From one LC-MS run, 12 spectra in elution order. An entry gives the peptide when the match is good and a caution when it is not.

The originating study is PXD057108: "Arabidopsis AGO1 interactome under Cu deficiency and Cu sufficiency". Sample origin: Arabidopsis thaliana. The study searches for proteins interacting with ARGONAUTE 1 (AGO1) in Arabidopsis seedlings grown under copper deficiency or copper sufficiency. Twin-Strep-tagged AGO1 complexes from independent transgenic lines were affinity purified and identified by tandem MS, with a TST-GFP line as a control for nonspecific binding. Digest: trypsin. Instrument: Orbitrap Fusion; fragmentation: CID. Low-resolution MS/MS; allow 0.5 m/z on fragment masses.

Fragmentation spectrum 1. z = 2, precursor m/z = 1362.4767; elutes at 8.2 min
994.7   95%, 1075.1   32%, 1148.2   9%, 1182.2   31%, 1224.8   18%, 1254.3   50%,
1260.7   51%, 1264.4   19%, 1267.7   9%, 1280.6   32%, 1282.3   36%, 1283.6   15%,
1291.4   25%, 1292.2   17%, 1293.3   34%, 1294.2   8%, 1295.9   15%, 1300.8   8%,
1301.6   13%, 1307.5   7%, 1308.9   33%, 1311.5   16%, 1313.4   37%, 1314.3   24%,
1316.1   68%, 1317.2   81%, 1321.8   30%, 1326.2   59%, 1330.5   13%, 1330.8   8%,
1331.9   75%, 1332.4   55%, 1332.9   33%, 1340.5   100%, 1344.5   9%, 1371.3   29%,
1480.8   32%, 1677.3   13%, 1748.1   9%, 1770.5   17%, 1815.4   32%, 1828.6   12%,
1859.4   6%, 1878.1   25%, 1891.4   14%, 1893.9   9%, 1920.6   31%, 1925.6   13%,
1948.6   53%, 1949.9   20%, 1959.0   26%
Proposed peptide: no confident match

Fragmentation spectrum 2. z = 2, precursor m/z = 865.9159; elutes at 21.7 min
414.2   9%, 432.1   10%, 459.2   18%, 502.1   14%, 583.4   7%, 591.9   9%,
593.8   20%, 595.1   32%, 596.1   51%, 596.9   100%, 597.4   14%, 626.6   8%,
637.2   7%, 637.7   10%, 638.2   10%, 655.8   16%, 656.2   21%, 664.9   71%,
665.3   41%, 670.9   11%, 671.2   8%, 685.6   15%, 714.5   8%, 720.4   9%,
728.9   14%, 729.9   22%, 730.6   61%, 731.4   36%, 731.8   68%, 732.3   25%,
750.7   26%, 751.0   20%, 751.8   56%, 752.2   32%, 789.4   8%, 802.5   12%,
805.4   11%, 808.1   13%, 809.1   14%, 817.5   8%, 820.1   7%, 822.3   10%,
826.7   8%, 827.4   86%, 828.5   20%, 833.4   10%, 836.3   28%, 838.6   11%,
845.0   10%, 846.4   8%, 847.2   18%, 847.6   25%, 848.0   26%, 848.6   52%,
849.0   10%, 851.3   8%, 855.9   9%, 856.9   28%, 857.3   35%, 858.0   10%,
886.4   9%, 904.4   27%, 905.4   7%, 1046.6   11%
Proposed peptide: unassigned

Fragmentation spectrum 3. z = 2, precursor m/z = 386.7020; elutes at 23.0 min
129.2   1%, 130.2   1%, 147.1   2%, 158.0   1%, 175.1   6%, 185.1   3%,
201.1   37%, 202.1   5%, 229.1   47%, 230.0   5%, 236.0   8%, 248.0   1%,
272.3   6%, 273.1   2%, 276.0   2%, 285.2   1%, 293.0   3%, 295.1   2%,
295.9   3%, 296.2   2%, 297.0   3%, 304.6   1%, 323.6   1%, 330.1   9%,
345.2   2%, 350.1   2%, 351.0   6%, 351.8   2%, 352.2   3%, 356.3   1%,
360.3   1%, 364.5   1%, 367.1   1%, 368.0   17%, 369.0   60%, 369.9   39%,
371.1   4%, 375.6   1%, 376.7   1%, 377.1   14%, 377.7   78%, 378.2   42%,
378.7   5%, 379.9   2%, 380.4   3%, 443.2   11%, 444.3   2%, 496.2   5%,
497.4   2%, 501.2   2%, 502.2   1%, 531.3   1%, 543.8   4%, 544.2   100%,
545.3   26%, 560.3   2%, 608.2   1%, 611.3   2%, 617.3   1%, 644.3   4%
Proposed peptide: not identified

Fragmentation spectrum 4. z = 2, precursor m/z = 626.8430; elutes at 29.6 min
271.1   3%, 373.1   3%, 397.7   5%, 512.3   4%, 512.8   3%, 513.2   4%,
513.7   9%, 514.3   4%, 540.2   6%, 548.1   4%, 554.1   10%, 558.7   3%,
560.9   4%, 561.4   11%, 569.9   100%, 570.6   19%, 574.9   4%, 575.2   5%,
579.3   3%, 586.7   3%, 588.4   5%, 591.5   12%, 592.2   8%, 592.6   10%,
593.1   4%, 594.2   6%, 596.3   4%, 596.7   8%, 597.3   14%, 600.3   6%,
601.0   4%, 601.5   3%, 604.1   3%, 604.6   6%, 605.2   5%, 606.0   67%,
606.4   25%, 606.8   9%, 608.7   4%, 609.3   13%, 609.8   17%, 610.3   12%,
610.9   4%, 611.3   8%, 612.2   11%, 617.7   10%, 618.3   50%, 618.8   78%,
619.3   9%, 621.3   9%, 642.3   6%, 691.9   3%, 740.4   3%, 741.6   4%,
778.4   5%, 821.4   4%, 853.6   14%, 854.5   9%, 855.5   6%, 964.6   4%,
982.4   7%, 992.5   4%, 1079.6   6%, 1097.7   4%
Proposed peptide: unidentified

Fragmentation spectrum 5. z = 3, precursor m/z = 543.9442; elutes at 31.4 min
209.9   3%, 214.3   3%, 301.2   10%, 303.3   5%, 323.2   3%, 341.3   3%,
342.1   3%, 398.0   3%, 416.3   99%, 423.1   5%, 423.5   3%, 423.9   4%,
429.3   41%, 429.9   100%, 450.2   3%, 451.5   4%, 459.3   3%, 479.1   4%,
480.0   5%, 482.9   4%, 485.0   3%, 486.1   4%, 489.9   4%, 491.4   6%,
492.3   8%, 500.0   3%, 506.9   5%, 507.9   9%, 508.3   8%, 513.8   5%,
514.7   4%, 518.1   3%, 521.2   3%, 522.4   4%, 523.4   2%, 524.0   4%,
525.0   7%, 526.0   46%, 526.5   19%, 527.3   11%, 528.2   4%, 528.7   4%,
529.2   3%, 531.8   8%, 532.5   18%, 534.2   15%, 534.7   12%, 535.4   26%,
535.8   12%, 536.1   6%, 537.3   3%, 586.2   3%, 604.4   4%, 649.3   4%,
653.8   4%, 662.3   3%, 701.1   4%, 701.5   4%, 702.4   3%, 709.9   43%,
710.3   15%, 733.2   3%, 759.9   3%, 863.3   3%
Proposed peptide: no reliable match

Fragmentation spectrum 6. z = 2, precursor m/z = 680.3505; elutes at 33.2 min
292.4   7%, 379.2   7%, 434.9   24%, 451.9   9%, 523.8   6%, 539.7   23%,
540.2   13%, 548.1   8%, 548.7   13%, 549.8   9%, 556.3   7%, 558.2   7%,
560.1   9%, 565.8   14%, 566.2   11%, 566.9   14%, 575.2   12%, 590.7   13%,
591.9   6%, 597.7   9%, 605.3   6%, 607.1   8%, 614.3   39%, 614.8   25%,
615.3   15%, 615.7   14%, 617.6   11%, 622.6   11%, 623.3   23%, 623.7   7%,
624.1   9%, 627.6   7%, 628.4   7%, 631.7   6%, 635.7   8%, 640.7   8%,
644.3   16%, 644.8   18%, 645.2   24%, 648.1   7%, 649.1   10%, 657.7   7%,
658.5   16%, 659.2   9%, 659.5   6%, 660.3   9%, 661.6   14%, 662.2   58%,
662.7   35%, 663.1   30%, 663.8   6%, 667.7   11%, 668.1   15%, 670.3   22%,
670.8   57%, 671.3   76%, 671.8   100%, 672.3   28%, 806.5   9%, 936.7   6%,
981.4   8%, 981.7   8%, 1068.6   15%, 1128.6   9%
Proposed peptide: YKSPVSSHELVN (45%)
Peak annotations:
292.4   7% "b2", 379.2   7% "b3", 434.9   24% "?", 451.9   9% "?", 523.8   6% "?", 539.7   23% "?",
540.2   13% "?", 548.1   8% "?", 548.7   13% "?", 549.8   9% "?", 556.3   7% "?", 558.2   7% "?",
560.1   9% "?", 565.8   14% "?", 566.2   11% "?", 566.9   14% "?", 575.2   12% "b5", 590.7   13% "?",
591.9   6% "?", 597.7   9% "?", 605.3   6% "?", 607.1   8% "?", 614.3   39% "b11++", 614.8   25% "?",
615.3   15% "?", 615.7   14% "?", 617.6   11% "?", 622.6   11% "?", 623.3   23% "?", 623.7   7% "?",
624.1   9% "?", 627.6   7% "?", 628.4   7% "?", 631.7   6% "?", 635.7   8% "?", 640.7   8% "?",
644.3   16% "b6-H2O", 644.8   18% "?", 645.2   24% "?", 648.1   7% "?", 649.1   10% "?", 657.7   7% "?",
658.5   16% "?", 659.2   9% "?", 659.5   6% "?", 660.3   9% "?", 661.6   14% "?", 662.2   58% "b6",
662.7   35% "?", 663.1   30% "?", 663.8   6% "?", 667.7   11% "?", 668.1   15% "?", 670.3   22% "?",
670.8   57% "?", 671.3   76% "?", 671.8   100% "precursor-H2O++", 672.3   28% "?", 806.5   9% "?", 936.7   6% "?",
981.4   8% "?", 981.7   8% "y9", 1068.6   15% "y10", 1128.6   9% "b10"

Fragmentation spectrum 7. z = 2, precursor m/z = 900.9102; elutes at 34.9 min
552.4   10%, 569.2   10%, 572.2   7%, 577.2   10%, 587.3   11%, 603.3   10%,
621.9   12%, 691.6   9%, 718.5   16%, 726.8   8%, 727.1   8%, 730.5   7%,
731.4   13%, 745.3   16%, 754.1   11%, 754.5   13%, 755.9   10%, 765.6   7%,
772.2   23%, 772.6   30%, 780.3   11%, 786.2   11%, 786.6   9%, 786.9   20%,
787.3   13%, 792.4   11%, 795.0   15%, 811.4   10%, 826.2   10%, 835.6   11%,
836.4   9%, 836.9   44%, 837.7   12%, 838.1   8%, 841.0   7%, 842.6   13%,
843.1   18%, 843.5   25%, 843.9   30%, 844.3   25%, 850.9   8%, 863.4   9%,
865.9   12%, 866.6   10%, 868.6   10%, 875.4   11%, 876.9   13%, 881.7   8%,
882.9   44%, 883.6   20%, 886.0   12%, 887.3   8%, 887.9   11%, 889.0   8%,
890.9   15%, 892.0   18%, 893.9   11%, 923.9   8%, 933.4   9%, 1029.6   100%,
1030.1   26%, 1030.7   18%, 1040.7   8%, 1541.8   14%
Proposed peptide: unassigned

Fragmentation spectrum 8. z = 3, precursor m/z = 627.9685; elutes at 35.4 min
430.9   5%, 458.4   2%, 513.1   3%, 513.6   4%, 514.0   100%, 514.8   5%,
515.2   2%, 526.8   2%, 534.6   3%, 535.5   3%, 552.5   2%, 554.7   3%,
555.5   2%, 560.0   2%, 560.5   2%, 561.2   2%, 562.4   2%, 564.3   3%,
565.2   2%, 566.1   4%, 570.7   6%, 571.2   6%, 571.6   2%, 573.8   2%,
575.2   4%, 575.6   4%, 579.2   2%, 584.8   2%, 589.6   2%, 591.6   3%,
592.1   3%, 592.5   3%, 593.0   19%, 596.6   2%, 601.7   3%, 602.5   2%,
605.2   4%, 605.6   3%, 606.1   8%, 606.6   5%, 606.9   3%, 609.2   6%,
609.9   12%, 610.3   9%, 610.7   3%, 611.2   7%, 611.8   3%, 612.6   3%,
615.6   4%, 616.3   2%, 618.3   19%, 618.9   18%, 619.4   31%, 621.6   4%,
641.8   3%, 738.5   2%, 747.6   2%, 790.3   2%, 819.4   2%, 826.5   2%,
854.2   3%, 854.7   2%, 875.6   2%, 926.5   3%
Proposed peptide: unidentified

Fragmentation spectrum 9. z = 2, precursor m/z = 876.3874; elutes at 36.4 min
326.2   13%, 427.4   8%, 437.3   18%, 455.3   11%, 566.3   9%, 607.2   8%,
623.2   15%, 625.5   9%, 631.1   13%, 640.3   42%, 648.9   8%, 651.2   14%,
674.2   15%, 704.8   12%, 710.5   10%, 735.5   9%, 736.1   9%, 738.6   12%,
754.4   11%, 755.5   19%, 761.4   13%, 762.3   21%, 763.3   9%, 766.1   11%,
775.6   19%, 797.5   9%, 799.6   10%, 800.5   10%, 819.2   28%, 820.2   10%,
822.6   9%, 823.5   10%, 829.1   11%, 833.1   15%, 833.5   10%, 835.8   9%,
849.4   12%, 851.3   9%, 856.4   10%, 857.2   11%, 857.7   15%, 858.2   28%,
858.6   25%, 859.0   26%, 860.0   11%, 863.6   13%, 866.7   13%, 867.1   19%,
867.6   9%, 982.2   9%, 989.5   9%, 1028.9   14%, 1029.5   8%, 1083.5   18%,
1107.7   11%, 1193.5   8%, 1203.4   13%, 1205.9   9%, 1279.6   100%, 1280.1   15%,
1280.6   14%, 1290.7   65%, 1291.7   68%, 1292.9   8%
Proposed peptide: ELTEPVSNGDSSMEEK (90%)
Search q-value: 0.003
Peak annotations:
326.2   13% "b3-H2O", 427.4   8% "?", 437.3   18% "?", 455.3   11% "b4-H2O", 566.3   9% "?", 607.2   8% "?",
623.2   15% "y5", 625.5   9% "?", 631.1   13% "?", 640.3   42% "y12++", 648.9   8% "?", 651.2   14% "b6-H2O",
674.2   15% "?", 704.8   12% "y13++", 710.5   10% "y6", 735.5   9% "?", 736.1   9% "?", 738.6   12% "?",
754.4   11% "?", 755.5   19% "y14++", 761.4   13% "?", 762.3   21% "?", 763.3   9% "?", 766.1   11% "?",
775.6   19% "?", 797.5   9% "?", 799.6   10% "?", 800.5   10% "?", 819.2   28% "?", 820.2   10% "?",
822.6   9% "?", 823.5   10% "?", 829.1   11% "?", 833.1   15% "?", 833.5   10% "?", 835.8   9% "?",
849.4   12% "?", 851.3   9% "?", 856.4   10% "?", 857.2   11% "?", 857.7   15% "?", 858.2   28% "?",
858.6   25% "?", 859.0   26% "?", 860.0   11% "?", 863.6   13% "?", 866.7   13% "?", 867.1   19% "?",
867.6   9% "?", 982.2   9% "?", 989.5   9% "?", 1028.9   14% "?", 1029.5   8% "?", 1083.5   18% "y10",
1107.7   11% "?", 1193.5   8% "?", 1203.4   13% "?", 1205.9   9% "?", 1279.6   100% "y12", 1280.1   15% "?",
1280.6   14% "?", 1290.7   65% "?", 1291.7   68% "?", 1292.9   8% "?"

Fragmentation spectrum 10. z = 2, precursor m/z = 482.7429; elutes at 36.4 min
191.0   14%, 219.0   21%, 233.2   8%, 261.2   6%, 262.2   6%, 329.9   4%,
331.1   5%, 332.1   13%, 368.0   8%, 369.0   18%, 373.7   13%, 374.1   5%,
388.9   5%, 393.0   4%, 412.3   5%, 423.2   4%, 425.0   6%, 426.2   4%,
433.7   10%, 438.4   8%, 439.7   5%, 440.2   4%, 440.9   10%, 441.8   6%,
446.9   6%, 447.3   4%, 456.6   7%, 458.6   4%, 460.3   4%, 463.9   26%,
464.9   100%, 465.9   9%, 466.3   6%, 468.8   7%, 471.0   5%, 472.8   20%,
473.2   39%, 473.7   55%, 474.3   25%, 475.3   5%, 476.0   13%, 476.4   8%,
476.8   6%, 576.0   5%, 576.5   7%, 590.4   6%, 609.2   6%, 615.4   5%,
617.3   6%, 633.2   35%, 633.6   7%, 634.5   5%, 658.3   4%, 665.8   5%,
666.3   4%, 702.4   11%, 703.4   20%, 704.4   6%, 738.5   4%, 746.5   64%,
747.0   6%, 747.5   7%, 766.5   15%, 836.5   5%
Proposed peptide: SMIGGSLGDK (55%)
Peak annotations:
191.0   14% "a2", 219.0   21% "b2", 233.2   8% "?", 261.2   6% "?", 262.2   6% "?", 329.9   4% "?",
331.1   5% "?", 332.1   13% "b3", 368.0   8% "?", 369.0   18% "?", 373.7   13% "y8++", 374.1   5% "?",
388.9   5% "?", 393.0   4% "?", 412.3   5% "?", 423.2   4% "?", 425.0   6% "?", 426.2   4% "?",
433.7   10% "?", 438.4   8% "?", 439.7   5% "?", 440.2   4% "?", 440.9   10% "?", 441.8   6% "?",
446.9   6% "?", 447.3   4% "?", 456.6   7% "?", 458.6   4% "?", 460.3   4% "?", 463.9   26% "?",
464.9   100% "?", 465.9   9% "?", 466.3   6% "?", 468.8   7% "?", 471.0   5% "?", 472.8   20% "?",
473.2   39% "?", 473.7   55% "precursor-H2O++", 474.3   25% "?", 475.3   5% "?", 476.0   13% "?", 476.4   8% "?",
476.8   6% "?", 576.0   5% "?", 576.5   7% "?", 590.4   6% "?", 609.2   6% "?", 615.4   5% "?",
617.3   6% "?", 633.2   35% "y7", 633.6   7% "?", 634.5   5% "?", 658.3   4% "?", 665.8   5% "?",
666.3   4% "?", 702.4   11% "?", 703.4   20% "b8", 704.4   6% "b8 M+1", 738.5   4% "?", 746.5   64% "y8",
747.0   6% "?", 747.5   7% "?", 766.5   15% "?", 836.5   5% "?"

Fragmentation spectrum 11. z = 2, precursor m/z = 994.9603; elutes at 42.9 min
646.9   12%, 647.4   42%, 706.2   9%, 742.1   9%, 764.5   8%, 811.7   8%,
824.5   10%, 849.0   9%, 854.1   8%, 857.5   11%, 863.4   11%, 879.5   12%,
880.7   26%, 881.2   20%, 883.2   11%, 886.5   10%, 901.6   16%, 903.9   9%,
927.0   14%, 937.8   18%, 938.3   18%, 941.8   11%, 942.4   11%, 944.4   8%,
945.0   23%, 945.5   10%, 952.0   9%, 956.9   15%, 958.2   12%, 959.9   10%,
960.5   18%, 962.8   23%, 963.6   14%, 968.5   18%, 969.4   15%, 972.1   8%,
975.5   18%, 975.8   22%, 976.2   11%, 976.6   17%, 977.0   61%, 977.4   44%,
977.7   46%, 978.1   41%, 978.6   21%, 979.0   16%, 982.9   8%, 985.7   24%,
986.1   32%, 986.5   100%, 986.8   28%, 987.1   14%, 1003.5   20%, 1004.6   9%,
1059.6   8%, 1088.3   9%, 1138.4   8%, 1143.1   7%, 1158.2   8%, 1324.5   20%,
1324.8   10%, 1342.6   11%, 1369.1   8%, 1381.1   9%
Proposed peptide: unidentified

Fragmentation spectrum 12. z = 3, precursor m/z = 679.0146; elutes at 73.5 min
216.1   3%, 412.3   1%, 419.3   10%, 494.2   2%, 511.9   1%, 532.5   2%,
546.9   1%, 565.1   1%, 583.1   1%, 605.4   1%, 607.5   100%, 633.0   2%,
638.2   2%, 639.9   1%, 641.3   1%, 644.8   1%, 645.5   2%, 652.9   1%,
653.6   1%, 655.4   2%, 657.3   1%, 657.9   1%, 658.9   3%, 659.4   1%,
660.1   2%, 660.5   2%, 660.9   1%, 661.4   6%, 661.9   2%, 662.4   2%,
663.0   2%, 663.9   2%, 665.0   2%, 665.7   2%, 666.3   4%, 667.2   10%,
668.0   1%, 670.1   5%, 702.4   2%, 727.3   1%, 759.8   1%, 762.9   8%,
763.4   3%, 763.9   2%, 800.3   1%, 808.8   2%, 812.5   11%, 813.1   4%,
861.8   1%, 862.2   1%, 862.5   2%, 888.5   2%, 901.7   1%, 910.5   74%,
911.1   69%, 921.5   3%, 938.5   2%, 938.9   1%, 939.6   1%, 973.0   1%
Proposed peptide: TNPVVAEIFSLMSRDEAR (90%)
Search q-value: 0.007
Peak annotations:
216.1   3% "b2", 412.3   1% "?", 419.3   10% "?", 494.2   2% "?", 511.9   1% "?", 532.5   2% "?",
546.9   1% "?", 565.1   1% "?", 583.1   1% "?", 605.4   1% "?", 607.5   100% "y16+++", 633.0   2% "?",
638.2   2% "?", 639.9   1% "?", 641.3   1% "?", 644.8   1% "?", 645.5   2% "y17+++", 652.9   1% "?",
653.6   1% "?", 655.4   2% "?", 657.3   1% "?", 657.9   1% "?", 658.9   3% "?", 659.4   1% "?",
660.1   2% "?", 660.5   2% "?", 660.9   1% "?", 661.4   6% "?", 661.9   2% "?", 662.4   2% "?",
663.0   2% "?", 663.9   2% "?", 665.0   2% "?", 665.7   2% "?", 666.3   4% "?", 667.2   10% "?",
668.0   1% "?", 670.1   5% "?", 702.4   2% "?", 727.3   1% "?", 759.8   1% "?", 762.9   8% "y13++",
763.4   3% "?", 763.9   2% "?", 800.3   1% "?", 808.8   2% "?", 812.5   11% "y14++", 813.1   4% "?",
861.8   1% "?", 862.2   1% "?", 862.5   2% "?", 888.5   2% "?", 901.7   1% "?", 910.5   74% "y16++",
911.1   69% "?", 921.5   3% "?", 938.5   2% "?", 938.9   1% "?", 939.6   1% "?", 973.0   1% "?"